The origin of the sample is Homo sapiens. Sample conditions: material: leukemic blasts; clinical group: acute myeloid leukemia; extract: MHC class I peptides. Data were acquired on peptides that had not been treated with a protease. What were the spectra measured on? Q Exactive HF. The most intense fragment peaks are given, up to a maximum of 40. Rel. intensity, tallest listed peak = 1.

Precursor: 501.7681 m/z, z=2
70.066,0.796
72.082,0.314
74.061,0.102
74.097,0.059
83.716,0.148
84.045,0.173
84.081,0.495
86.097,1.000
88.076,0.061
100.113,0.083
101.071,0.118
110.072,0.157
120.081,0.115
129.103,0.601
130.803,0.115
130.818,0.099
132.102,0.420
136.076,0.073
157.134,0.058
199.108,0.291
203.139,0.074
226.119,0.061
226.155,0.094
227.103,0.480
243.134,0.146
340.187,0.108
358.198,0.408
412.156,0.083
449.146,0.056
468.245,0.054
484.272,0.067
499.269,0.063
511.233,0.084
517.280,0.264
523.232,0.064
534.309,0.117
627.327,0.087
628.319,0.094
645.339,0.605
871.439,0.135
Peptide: KGMTVQPEL
Confidence: probable
Alternative assignments: none
Formula: C43H75N11O14S
Calculated monoisotopic mass: 1001.5216 Da
Error: +0.1 ppm
Bonds covered: 3 of 8
Protein's organism: Homo sapiens
Precursor neutral mass: 1001.522 Da
Order not shown by the fragments: K1-V5, P7-E8
Fragment matches:
70.066,0.796 = imm P
72.082,0.314 = imm V
74.061,0.102 = imm T
74.097,0.059 = ?
83.716,0.148 = ?
84.045,0.173 = imm E-H2O
84.081,0.495 = imm K-NH3
86.097,1.000 = imm L/I
88.076,0.061 = ?
100.113,0.083 = ?
101.071,0.118 = imm Q
110.072,0.157 = ?
120.081,0.115 = ?
129.103,0.601 = ?
130.803,0.115 = ?
130.818,0.099 = ?
132.102,0.420 = y1
136.076,0.073 = ?
157.134,0.058 = ?
199.108,0.291 = int(PE-CO)
203.139,0.074 = ?
226.119,0.061 = int(QP)
226.155,0.094 = ?
227.103,0.480 = int(PE)
243.134,0.146 = y2-H2O
340.187,0.108 = y3-H2O
358.198,0.408 = y3
412.156,0.083 = ?
449.146,0.056 = ?
468.245,0.054 = y4-H2O
484.272,0.067 = ?
499.269,0.063 = b5-H2O
511.233,0.084 = ?
517.280,0.264 = b5
523.232,0.064 = ?
534.309,0.117 = ?
627.327,0.087 = b6-H2O
628.319,0.094 = b6-NH3
645.339,0.605 = b6
871.439,0.135 = b8